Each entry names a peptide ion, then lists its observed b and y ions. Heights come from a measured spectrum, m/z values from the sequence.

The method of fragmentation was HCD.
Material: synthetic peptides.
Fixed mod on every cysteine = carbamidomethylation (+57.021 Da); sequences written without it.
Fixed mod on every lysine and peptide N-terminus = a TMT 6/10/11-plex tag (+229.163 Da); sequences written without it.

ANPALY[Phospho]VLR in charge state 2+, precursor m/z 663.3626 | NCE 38
175.119	82	y1
288.203	12	y2
301.207	54	b1
415.250	100	b2
512.303	5	b3
583.340	39	b4
630.301	7	y4
696.424	41	b5
743.385	9	y5
814.422	11	y6
911.475	75	y7
939.454	30	b6
1025.518	23	y8
1038.522	20	b7
1151.606	19	b8

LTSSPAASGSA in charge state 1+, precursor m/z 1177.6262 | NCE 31
392.178	2	y5
531.334	67	b3
560.267	40	y7
618.366	100	b4
647.299	8	y8
715.419	3	b5
786.456	49	b6
857.493	52	b7
944.525	29	b8
1001.547	14	b9
1088.578	17	b10

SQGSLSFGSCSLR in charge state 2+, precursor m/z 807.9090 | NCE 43
175.119	100	y1
288.203	20	y2
317.202	56	b1
375.235	17	y3
445.261	28	b2
502.282	29	b3
535.266	7	y4
589.314	67	b4
622.298	7	y5
679.319	12	y6
702.398	35	b5
789.430	45	b6
826.388	10	y7
913.420	8	y8
936.499	4	b7
993.520	9	b8
1026.504	6	y9
1170.557	7	y11
1440.699	5	b12

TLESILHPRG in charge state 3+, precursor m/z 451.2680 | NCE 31
232.140	4	y2
233.630	29	y4++
290.172	17	y5++
329.193	83	y3
331.218	4	b1
346.714	5	y6++
390.230	10	y7++
444.302	22	b2
466.252	94	y4
512.305	6	b7++
573.345	42	b3
579.336	77	y5
660.377	100	b4
692.420	6	y6
773.461	57	b5
779.452	7	y7
886.545	27	b6
908.495	4	y8